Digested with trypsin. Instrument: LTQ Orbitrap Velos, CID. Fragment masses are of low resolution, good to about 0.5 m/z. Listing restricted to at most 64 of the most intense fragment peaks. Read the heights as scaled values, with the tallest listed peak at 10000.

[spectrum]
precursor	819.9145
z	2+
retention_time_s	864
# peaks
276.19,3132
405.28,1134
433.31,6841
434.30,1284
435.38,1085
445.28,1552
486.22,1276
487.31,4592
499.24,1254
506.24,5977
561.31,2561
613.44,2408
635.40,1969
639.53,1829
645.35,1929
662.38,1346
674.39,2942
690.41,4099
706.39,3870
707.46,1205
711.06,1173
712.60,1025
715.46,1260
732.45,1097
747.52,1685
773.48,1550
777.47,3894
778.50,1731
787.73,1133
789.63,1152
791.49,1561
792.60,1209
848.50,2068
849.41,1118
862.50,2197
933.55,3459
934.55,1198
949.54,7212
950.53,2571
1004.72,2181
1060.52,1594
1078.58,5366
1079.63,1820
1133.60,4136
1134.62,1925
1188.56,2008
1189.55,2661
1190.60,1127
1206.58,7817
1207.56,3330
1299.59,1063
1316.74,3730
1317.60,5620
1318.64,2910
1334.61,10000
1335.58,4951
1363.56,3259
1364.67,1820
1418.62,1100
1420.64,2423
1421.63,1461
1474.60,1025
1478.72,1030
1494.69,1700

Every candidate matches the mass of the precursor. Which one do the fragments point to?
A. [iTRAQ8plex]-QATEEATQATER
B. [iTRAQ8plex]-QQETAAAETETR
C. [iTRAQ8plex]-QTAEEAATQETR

Choose B, [iTRAQ8plex]-QQETAAAETETR.

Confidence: 0.99
Peaks accounted for:
ion	m/z
y2	276.19
y4	506.24
y5	635.40
y6	706.39
y7	777.47
y8	848.50
y9	949.54
y10	1078.58
y11	1206.58
b1	433.31
b2	561.31
b3	690.41
b4	791.49
b5	862.50
b6	933.55
b8	1133.60
b10	1363.56
y10-H2O	1060.52
y11-H2O	1188.56
y11-NH3	1189.55
b4-H2O	773.48
a3	662.38
y3 or a1	405.28
b1 isotope	434.30
y6 isotope	707.46
y7 isotope	778.50
y8 isotope	849.41
b6 isotope	934.55
y9 isotope	950.53
y10 isotope	1079.63
b8 isotope	1134.62
y11-NH3 isotope	1190.60
y11 isotope	1207.56
b10 isotope	1364.67